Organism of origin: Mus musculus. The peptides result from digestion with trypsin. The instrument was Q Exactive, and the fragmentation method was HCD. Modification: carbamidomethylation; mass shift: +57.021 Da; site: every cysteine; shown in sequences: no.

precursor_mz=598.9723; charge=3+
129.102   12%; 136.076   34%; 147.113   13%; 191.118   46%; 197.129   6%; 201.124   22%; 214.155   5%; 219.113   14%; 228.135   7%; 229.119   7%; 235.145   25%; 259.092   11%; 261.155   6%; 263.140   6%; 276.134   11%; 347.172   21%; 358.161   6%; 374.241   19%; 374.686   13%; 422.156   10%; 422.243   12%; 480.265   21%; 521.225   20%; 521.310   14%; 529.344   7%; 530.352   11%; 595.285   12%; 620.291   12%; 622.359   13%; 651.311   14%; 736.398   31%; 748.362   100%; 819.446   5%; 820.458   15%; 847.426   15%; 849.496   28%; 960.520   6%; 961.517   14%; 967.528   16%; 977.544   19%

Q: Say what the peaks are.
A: 129.102 y1-H2O, 136.076 Imm-Y, 147.113 y1, 191.118 internal FA-CO, 201.124 y2-NH3, 219.113 internal FA, 228.135 internal LN, 229.119 internal EV, 235.145 a2, 259.092 internal EE, 263.140 b2, 276.134 internal GFA, 358.161 internal EEV, 374.686 y7²⁺, 422.156 internal YEE, 422.243 y4, 521.225 b4, 620.291 b5, 651.311 y6, 748.362 y7, 847.426 b7

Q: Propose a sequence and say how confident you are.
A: {"VYEEVLNVTPNDGFAK": "99%"}

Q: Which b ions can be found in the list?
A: b2, b4, b5 and b7.

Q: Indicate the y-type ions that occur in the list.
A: y1, y4, y6 and y7.

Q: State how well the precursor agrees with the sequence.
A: The m/z should be 598.9685 in theory, so the error is +6.4 ppm.